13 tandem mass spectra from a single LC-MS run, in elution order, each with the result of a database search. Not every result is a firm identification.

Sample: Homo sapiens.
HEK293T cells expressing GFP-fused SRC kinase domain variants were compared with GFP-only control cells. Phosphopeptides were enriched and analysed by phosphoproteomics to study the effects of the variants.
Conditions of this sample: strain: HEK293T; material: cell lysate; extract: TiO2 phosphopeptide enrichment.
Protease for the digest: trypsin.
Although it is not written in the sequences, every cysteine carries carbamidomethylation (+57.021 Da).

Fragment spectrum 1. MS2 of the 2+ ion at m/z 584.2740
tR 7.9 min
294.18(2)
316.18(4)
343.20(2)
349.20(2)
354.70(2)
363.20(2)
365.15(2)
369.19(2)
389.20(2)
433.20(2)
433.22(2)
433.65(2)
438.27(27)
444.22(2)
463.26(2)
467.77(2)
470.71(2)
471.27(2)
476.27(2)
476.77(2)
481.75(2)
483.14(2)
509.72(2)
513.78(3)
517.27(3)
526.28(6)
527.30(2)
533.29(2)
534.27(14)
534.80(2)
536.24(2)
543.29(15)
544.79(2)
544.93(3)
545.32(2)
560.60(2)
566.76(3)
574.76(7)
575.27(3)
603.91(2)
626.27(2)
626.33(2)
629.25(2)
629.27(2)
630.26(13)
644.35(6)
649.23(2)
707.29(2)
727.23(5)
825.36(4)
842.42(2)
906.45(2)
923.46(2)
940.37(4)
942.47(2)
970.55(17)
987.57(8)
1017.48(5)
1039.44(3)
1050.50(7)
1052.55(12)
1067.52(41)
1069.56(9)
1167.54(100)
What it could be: {"KVDT[Phospho]TPNQGK": 0.65, "KVDTT[Phospho]PNQGK": 0.25}
The peaks do not settle the modification site.
Assigned peaks under the best match:
y5: 543.29
y6 +T: 644.35
y7 +T[Phospho]: 825.36
y8 +D: 940.37
y9 +V: 1039.44
y6-18: 626.33
b9-98: 923.46
precursor-18^2+: 575.27
precursor: 1167.54

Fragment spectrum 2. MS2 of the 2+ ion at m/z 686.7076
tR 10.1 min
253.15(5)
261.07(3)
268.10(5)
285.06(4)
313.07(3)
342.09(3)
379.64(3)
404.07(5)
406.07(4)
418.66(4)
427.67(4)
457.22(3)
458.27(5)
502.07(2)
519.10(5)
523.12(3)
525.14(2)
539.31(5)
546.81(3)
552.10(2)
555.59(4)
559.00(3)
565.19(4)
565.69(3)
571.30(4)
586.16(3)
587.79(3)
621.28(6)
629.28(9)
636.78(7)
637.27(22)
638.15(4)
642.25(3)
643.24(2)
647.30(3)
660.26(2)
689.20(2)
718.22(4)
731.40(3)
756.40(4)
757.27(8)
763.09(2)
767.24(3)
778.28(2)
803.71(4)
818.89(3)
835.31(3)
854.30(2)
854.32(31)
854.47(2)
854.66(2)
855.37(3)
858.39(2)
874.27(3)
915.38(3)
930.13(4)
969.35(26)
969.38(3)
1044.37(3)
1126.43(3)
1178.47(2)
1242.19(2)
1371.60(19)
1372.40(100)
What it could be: {"Y[Phospho]CDPDSY[Phospho]HR": 0.95}
Assigned peaks:
y4: 642.25
y5 +D: 757.27
y6 +P: 854.32
y7 +D: 969.35
y8^2+ +C: 565.19
b2 +Y[Phospho]C: 404.07
b3 +D: 519.10
y6-18^2+: 418.66
precursor: 1372.40

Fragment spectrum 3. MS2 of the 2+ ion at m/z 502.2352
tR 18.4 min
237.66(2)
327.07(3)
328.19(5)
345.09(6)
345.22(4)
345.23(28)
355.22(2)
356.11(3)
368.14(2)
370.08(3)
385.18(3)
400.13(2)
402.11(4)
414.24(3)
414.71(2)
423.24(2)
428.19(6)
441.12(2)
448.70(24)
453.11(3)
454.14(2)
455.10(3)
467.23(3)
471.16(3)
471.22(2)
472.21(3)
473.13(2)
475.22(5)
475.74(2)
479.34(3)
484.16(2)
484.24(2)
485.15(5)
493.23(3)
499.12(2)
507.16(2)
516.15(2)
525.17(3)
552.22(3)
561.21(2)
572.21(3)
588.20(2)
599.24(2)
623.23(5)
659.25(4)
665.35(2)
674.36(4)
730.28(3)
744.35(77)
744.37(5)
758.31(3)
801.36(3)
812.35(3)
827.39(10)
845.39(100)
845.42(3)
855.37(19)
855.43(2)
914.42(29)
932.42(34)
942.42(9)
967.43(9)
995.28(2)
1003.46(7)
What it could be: {"ASTY[Phospho]GVAVR": 0.99}
Assigned peaks:
y3 +AVR: 345.23
y6 +Y[Phospho]GV: 744.35
y7 +T: 845.39
y8 +S: 932.42
b6: 659.25
b7 +A: 730.28
y3-17: 328.19
y7-18: 827.39
y8-18: 914.42
b4-18: 485.15
precursor-18^2+: 493.23
precursor: 1003.46
int TY[Phospho]-18: 327.07
int TY[Phospho]: 345.09
int Y[Phospho]GV: 400.13
int TY[Phospho]G: 402.11

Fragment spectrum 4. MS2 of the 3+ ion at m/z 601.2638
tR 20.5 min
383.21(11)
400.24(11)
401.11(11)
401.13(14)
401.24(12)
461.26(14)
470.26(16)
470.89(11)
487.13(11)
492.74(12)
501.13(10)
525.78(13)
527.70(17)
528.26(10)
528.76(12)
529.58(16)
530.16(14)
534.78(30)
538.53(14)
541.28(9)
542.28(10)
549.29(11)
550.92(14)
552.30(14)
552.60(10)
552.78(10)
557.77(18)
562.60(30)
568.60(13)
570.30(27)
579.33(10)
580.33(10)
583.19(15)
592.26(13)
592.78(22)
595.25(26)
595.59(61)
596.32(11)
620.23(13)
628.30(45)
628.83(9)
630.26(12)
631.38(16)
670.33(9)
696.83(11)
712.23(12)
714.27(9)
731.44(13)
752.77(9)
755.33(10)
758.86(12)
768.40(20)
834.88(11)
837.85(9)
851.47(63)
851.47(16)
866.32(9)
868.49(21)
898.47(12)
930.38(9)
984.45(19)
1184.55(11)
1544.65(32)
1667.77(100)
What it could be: {"QECEAEASS[Phospho]VKNELK": 0.90, "QECEAEAS[Phospho]SVKNELK": 0.10}
The peaks do not settle the modification site.
Assigned peaks under the best match:
y5: 631.38
y8^2+ +SS[Phospho]V: 492.74
y9^2+ +A: 528.26
y10 +E: 1184.55
y10^2+: 592.78
y11^2+ +A: 628.30
y13 +CE: 1544.65
y7-98^2+: 400.24
b3-17: 401.11
b4-17: 530.16
precursor-98^3+: 568.60
precursor-18^3+: 595.25
precursor-17^3+: 595.59
y9^2+ isotope: 528.76

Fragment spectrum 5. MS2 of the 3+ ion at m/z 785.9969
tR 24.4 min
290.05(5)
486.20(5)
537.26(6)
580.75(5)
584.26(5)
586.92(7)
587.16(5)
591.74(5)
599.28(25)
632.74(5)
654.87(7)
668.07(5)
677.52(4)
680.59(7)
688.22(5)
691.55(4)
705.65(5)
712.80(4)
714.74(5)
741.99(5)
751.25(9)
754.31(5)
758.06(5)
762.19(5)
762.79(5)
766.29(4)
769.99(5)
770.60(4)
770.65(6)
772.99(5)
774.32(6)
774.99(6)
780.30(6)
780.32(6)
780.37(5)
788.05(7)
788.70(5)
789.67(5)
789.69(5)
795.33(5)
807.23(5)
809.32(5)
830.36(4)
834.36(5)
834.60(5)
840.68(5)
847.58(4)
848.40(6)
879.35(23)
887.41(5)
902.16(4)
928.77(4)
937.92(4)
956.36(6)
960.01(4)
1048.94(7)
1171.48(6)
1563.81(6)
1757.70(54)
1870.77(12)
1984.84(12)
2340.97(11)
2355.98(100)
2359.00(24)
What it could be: {"DQQNLPY[Phospho]GVTPAS[Phospho]PSGHSQGR": 0.15, "DQQNLPYGVT[Phospho]PAS[Phospho]PSGHSQGR": 0.15, "DQQNLPY[Phospho]GVTPASPSGHS[Phospho]QGR": 0.05, "DQQNLPY[Phospho]GVTPASPS[Phospho]GHSQGR": 0.05}
The peaks do not settle the modification site.
Assigned peaks under the best match:
y11^2+: 580.75
y16: 1757.70
y16^2+: 879.35
y17 +L: 1870.77
y18 +N: 1984.84
b4: 486.20
b5 +L: 599.28
y16-98^2+: 830.36
precursor-17^3+: 780.32
precursor: 2355.98

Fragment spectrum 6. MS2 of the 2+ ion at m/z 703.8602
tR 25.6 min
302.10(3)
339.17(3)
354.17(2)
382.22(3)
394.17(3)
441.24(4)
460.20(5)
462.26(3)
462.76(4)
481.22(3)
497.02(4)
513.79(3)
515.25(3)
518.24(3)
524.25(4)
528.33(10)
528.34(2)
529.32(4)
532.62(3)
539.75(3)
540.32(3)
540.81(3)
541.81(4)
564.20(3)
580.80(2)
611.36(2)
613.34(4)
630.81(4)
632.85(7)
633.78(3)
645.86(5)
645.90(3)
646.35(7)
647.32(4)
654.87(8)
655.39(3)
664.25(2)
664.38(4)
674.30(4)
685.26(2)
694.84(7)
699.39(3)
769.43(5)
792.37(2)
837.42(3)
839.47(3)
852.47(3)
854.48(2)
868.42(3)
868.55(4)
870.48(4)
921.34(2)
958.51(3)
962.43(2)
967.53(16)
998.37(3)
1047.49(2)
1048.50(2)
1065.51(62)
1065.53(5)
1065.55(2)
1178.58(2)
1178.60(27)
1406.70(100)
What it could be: {"LDIPTGTT[Phospho]PQRK": 0.85, "LDIPTGT[Phospho]TPQRK": 0.10}
The peaks do not settle the modification site.
Assigned peaks under the best match:
y4: 528.33
y9: 1065.51
y10 +I: 1178.60
y11^2+ +D: 647.32
b11^2+: 630.81
y5-98: 611.36
y7-98: 769.43
y8-98: 870.48
y9-98: 967.53
y9-18^2+: 524.25
y10-98^2+: 540.81
y10-18^2+: 580.80
precursor-98^2+: 654.87

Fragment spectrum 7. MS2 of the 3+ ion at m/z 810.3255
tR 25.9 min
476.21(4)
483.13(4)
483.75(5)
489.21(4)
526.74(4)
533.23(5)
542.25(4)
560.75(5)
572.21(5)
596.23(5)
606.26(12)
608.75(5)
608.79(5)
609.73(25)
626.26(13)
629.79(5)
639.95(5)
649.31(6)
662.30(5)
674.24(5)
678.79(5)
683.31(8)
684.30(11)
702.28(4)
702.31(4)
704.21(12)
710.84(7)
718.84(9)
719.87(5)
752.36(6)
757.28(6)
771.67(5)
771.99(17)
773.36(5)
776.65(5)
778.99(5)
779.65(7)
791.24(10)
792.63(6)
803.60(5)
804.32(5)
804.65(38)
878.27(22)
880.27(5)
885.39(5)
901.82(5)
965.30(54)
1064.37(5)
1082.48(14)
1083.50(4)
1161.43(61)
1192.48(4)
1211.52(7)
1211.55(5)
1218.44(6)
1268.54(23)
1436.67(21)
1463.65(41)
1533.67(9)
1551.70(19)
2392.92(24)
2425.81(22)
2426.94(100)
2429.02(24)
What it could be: {"DLLHSEGSENEGPVSSSSS[Phospho]DCR": 0.50, "DLLHSEGSENEGPVSSSS[Phospho]SDCR": 0.40}
The peaks do not settle the modification site.
Assigned peaks under the best match:
y5: 704.21
y6 +S: 791.24
y7 +S: 878.27
y8 +S: 965.30
y9 +V: 1064.37
y10 +P: 1161.43
y11 +G: 1218.44
y11^2+: 609.73
y12^2+ +E: 674.24
b7: 752.36
b10 +SEN: 1082.48
b11 +E: 1211.52
b11^2+: 606.26
b12 +G: 1268.54
b13^2+ +P: 683.31
b15 +VS: 1551.70
y10-18^2+: 572.21
b10-17^2+: 533.23
b12-17^2+: 626.26
b15-18: 1533.67
precursor-18^3+: 804.32
precursor-17^3+: 804.65

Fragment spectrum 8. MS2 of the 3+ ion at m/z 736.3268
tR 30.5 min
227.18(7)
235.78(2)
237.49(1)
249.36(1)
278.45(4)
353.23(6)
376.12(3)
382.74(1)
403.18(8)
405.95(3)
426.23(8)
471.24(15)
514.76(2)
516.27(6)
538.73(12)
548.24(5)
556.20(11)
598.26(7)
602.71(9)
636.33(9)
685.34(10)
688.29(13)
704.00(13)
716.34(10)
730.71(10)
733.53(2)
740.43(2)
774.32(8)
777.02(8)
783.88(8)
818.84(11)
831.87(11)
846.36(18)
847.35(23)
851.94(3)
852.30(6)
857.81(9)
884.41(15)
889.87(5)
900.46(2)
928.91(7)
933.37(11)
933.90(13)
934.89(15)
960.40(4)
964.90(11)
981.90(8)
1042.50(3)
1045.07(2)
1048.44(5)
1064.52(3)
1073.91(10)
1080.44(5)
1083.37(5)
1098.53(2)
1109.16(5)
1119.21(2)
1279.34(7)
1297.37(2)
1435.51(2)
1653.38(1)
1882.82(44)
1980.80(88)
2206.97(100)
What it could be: {"LIDSSGSASVLTHSS[Phospho]SGNS[Phospho]LK": 0.30, "LIDSSGSASVLTHSSS[Phospho]GNS[Phospho]LK": 0.15, "LIDSSGSASVLTHS[Phospho]SSGNS[Phospho]LK": 0.15, "LIDSSGSAS[Phospho]VLTHSSSGNS[Phospho]LK": 0.10}
The peaks do not settle the modification site.
Assigned peaks under the best match:
y5: 598.26
y7 +S[Phospho]S: 852.30
y14^2+: 774.32
y16^2+ +GS: 846.36
y17^2+ +S: 889.87
y19 +DS: 1980.80
b2 +LI: 227.18
b5 +DSS: 516.27
y18-98^2+: 884.41
y19-98: 1882.82
y19-18^2+: 981.90
precursor: 2206.97
int IDSS: 403.18

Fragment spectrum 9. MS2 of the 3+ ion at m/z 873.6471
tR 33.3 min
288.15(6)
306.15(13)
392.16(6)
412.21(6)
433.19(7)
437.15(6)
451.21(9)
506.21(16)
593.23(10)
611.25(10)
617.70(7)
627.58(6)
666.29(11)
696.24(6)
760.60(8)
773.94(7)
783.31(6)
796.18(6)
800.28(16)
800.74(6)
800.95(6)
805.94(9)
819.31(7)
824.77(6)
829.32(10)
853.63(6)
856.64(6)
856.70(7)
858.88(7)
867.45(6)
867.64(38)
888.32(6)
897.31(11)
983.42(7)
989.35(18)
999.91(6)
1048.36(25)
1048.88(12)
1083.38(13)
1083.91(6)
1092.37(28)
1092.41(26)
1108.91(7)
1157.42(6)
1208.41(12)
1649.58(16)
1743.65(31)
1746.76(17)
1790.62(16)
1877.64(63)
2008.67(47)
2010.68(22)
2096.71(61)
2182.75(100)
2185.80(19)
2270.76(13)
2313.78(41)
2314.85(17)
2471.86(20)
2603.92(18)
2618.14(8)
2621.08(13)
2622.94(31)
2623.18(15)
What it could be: {"FGTMSSMSGADDTVY[Phospho]MEY[Phospho]HSSR": 0.90}
Assigned peaks:
y7: 989.35
y14: 1790.62
y15 +S: 1877.64
y16 +M: 2008.67
y17^2+ +S: 1048.36
y18 +S: 2182.75
y19 +M: 2313.78
y19^2+: 1157.42
y21 +GT: 2471.86
b3 +FGT: 306.15
b6 +MSS: 611.25
b8 +MS: 829.32
b19: 2270.76
y18-17^2+: 1083.38
b5-18: 506.21
b6-18: 593.23
precursor-18^3+: 867.64
int MSSM: 437.15

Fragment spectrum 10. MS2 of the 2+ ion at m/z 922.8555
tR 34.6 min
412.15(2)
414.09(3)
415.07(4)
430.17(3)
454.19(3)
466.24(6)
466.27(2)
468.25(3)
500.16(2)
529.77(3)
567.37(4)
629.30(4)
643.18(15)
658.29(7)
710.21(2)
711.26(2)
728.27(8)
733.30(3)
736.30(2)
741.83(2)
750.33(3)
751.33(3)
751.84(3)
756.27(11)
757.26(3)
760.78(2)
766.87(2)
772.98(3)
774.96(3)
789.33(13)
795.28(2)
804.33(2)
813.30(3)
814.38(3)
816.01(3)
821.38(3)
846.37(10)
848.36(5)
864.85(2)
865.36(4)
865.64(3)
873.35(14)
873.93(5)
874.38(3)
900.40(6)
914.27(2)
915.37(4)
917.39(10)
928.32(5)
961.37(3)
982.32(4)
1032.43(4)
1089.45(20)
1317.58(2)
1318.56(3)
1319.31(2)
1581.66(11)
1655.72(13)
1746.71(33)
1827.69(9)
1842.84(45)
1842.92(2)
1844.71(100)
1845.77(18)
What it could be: {"SCS[Phospho]LDLGDAGCYGYAR": 0.60, "S[Phospho]CSLDLGDAGCYGYAR": 0.40}
The peaks do not settle the modification site.
Assigned peaks under the best match:
y4: 466.24
y5 +Y: 629.30
y6 +C: 789.33
y7 +G: 846.37
y8 +A: 917.39
y9 +D: 1032.43
y10 +G: 1089.45
b3 +SCS[Phospho]: 415.07
b5 +LD: 643.18
b6 +L: 756.27
b7 +G: 813.30
b8 +D: 928.32
y14-98^2+: 750.33
b4-98: 430.17
b6-98: 658.29
b7-18: 795.28
a6: 728.27
precursor: 1844.71

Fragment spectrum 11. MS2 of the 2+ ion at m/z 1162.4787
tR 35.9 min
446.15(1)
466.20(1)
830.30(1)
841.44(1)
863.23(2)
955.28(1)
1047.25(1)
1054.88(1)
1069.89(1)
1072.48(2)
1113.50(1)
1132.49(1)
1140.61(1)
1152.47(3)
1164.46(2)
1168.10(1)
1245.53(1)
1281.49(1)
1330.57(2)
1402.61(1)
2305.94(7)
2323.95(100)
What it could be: {"YEGSGEDGGAAAQSLYIANHAY[Phospho]": 0.55}
Assigned peaks:
y11: 1330.57
precursor-98^2+: 1113.50
precursor: 2323.95

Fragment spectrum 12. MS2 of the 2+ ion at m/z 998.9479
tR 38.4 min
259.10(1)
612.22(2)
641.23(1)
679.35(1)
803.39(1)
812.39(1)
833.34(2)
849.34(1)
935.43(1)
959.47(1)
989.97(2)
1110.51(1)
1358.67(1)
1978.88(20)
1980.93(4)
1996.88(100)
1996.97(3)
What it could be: {"EEDEHPYELLLTAET[Phospho]K": 0.25, "EEDEHPY[Phospho]ELLLTAETK": 0.20, "EEDEHPYELLLT[Phospho]AETK": 0.15}
The peaks do not settle the modification site.
Assigned peaks under the best match:
y13^2+: 812.39
b2 +EE: 259.10
y5-17: 612.22
y13-18^2+: 803.39
precursor: 1996.88

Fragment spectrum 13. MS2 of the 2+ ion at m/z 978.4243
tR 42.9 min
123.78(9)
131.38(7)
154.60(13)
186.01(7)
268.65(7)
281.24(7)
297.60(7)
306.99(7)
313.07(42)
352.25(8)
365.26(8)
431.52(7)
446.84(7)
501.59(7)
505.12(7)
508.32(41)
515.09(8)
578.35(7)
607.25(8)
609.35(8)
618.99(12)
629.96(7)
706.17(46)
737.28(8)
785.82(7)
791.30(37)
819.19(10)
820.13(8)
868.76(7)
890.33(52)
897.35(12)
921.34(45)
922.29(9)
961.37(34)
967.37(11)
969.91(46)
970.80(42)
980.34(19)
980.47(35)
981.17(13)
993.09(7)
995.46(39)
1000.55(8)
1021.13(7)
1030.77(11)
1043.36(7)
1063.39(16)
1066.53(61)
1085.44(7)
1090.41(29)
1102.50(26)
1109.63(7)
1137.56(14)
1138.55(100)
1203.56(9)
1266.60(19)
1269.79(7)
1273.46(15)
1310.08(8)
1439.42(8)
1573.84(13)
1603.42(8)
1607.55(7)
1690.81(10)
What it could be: {"AIY[Phospho]DFEAAEDNELTFK": 0.90}
Assigned peaks:
y4: 508.32
y8: 995.46
y10 +AA: 1137.56
y11 +E: 1266.60
b7: 890.33
b8 +A: 961.37
b9 +E: 1090.41
precursor-17^2+: 969.91